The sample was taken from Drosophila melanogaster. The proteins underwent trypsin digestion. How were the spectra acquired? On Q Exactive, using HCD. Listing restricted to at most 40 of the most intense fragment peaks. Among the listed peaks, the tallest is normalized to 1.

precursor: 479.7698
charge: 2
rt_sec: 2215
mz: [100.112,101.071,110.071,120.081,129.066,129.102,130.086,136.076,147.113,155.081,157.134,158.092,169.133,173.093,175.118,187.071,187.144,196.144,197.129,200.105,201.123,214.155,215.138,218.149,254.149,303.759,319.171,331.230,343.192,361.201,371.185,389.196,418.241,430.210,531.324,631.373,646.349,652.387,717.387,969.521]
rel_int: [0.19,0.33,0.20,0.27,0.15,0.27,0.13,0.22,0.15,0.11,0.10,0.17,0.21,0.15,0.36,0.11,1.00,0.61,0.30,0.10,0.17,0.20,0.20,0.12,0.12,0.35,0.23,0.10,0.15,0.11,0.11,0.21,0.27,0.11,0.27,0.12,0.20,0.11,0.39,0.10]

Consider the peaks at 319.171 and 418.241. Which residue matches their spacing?
The gap equals 99.070 and corresponds to valine (V), which has a residue mass of 99.068.

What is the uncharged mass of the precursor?
A neutral mass of 957.525 Da follows from (m/z − 1.00728) × 2.

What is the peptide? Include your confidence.
* QIADLVSGR, probability 0.99

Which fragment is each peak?
mz,ion
101.071,a_1+
158.092,y_1-NH3+
175.118,y_1+
214.155,a_2+
319.171,y_3+
418.241,y_4+
531.324,y_5+
646.349,y_6+
717.387,y_7+

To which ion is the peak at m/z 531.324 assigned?
The ion y_5+ gives the peak at m/z 531.324; it corresponds to the last 5 residues (LVSGR), charge 1+.

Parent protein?
Synapsin (Syn, Q24546), residues 427 to 435.

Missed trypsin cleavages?
It has none.